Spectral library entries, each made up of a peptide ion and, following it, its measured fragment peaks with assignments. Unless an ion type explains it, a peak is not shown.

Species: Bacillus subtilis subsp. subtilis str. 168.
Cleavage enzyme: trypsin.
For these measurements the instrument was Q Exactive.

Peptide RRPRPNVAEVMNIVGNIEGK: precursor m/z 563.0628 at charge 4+
102.055	165	E immonium
104.053	270	M immonium
129.102	416	y1-H2O
130.086	131	y1-NH3
147.113	176	y1
186.124	96	y2-H2O
204.135	331	y2
271.140	81	internal VGN
285.155	101	internal NVA
300.156	42	y6-H2O^2+
315.166	166	y3-H2O
333.178	168	y3
446.263	115	y4
538.807	129	b9^2+
617.325	901	y6
653.863	71	b11^2+
702.366	68	b12-NH3^2+
716.392	999	y7
829.476	148	y8
1175.672	263	b10
1420.752	462	b12
Certainty: very high

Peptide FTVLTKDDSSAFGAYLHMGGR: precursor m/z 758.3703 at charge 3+
101.071	38	internal GA-CO
110.071	208	H immonium
120.081	999	F immonium
129.067	37	internal GA
136.076	325	Y immonium
173.128	60	internal TV-CO
175.120	145	y1
185.165	79	internal VL-CO
187.144	25	internal LT-CO
201.123	69	internal TV
205.098	27	internal FG
213.160	57	internal VL
215.139	58	internal LT
221.129	259	a2
230.150	75	internal TK
231.113	295	b2-H2O
232.140	47	y2
249.124	276	b2
276.132	33	internal AFG
279.135	79	y5^2+
289.160	212	y3
330.181	478	b3-H2O
335.676	26	y6^2+
348.193	107	b3
417.209	27	y7^2+
420.203	343	y4
481.237	50	y9^2+
540.236	50	y5-NH3
557.261	555	y5
670.346	300	y6
833.413	314	y7
856.398	32	y16^2+
856.893	45	y16^2+ isotope
904.453	84	y8
906.915	61	y17^2+
961.462	686	y9
1108.526	150	y10
1165.571	57	b11
1179.574	28	y11
Certainty: very high